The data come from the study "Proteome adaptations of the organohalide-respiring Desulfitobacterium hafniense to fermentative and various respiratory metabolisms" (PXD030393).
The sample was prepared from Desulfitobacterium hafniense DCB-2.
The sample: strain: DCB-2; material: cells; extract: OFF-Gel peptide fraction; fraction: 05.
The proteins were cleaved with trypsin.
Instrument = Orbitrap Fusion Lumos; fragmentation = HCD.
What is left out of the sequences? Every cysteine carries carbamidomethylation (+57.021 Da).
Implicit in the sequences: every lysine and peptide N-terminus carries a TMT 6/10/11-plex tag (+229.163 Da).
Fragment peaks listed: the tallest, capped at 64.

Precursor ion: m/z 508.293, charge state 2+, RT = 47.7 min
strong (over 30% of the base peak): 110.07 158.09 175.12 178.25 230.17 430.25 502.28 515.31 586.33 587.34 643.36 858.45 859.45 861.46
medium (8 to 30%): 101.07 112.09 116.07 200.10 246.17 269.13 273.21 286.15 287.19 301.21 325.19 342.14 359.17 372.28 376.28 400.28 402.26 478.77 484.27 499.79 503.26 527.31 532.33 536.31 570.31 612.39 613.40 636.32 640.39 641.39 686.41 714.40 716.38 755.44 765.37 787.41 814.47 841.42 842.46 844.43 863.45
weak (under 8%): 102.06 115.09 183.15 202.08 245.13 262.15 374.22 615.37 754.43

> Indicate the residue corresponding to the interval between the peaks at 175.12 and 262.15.
Subtraction gives 87.03, which matches the residue mass of serine (S) (87.03).

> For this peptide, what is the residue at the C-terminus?
R, arginine.

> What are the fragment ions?
ion	m/z
y_1	175.12
whole tag	230.17
b_2	430.25
y_5	586.33
y_1-NH3	158.09
b_1	301.21
b_3	527.31
a_2	402.26
b_4	640.39
a_1	273.21
immonium R-NH3	112.09
a_4	612.39
y_3-NH3	359.17
internal PIN	325.19
y_2	262.15
immonium E	102.06
b_5	754.43
y_2-NH3	245.13

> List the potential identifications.
AEPINSR
Assignment confidence: 99%

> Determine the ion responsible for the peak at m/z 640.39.
Ion: b_4. m/z: 640.39. Corresponds to the first 4 residues (AEPI), charge 1+.